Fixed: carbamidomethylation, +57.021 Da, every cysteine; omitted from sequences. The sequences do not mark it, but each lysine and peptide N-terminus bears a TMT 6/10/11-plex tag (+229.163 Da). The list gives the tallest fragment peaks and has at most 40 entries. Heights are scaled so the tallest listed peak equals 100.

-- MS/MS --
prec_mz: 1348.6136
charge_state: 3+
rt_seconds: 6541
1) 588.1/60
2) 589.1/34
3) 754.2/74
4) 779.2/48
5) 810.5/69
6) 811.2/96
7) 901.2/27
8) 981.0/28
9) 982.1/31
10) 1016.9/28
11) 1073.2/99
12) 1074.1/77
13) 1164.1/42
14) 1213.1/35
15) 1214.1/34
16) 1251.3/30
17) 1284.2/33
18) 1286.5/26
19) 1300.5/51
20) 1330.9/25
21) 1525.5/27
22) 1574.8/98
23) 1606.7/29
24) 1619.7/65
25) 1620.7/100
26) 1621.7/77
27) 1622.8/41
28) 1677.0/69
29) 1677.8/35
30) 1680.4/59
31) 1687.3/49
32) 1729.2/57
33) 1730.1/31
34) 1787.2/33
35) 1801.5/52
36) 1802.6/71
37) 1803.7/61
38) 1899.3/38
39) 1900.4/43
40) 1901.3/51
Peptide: M[+15.9949]LPHAPGVQMQAIPEDAIPEES[+79.9663]GDEDEEDPDK
Match confidence: 50%
Other candidates: MLPHAPGVQM[+15.9949]QAIPEDAIPEES[+79.9663]GDEDEEDPDK (40%)
The doubt is over which residue is modified.
From protein: Histone deacetylase 1 (Hdac1, O09106) | Protein positions: 372-403 | Taxon: Mus musculus
Marked peaks for the leading candidate:
588.1	y3
810.5	b13²⁺
901.2	y14-H3PO4²⁺
981.0	b16²⁺
1016.9	b17²⁺
1073.2	b18²⁺
1164.1	y18²⁺ or y19-H3PO4²⁺
1213.1	y19²⁺
1606.7	b27²⁺
1619.7	b13
1729.2	y29²⁺ or b29²⁺
1801.5	y14-H3PO4
1802.6	y13
1803.7	y13 M+1
1899.3	y14
1900.4	y14 M+1

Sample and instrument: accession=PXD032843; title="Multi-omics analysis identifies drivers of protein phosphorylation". Sample organism: Mus musculus. Sample details: strain: Collaborative Cross strains (mixed in multiplex); material: liver; treatment: fasted 6 hours; extract: Fe-NTA phosphopeptide enrichment; multiplexed samples: male and female mice of 58 Collaborative Cross strains plus pooled reference. Digestion: trypsin. Precursor fragmentation: CID. Fragment m/z values are accurate only to about 0.5.